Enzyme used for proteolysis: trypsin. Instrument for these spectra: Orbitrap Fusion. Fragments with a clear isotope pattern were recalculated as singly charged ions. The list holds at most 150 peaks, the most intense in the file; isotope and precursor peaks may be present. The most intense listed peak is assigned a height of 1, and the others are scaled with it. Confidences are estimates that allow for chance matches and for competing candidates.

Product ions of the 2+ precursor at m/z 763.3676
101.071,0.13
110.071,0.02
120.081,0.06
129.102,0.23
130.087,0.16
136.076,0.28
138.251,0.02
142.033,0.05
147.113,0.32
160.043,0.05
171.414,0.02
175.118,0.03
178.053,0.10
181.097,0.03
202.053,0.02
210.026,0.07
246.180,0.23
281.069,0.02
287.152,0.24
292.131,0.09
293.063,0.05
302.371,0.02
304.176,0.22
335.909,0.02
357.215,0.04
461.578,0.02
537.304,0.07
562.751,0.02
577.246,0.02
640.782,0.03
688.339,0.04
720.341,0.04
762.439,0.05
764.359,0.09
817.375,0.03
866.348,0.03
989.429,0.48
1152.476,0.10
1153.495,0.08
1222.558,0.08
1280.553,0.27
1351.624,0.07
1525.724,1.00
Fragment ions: precursor at 1525.724, b9 at 989.429, y1 at 147.113, immonium Y at 136.076, b11 at 1280.553, b2-NH3 at 287.152, y1-H2O at 129.102, y2 at 246.180, b2 at 304.176, y1-NH3 at 130.087, immonium Q at 101.071, internal YQ at 292.131, y11 at 1222.558, y4 at 537.304, immonium F at 120.081, b6 at 688.339, y3-NH3 at 357.215, b11++ at 640.782, b7 at 817.375
Possible peptides: {"FRPGTEEGDYQVK": "99%"}
Elemental formula: C67H100N18O23
Calculated monoisotopic mass: 1524.7209 Da
Intensity explained: 79%
Measured neutral mass: 1524.721 Da
Order not fixed by the main ion series: F1-R2, P3-E6, G8-D9, Y10-Q11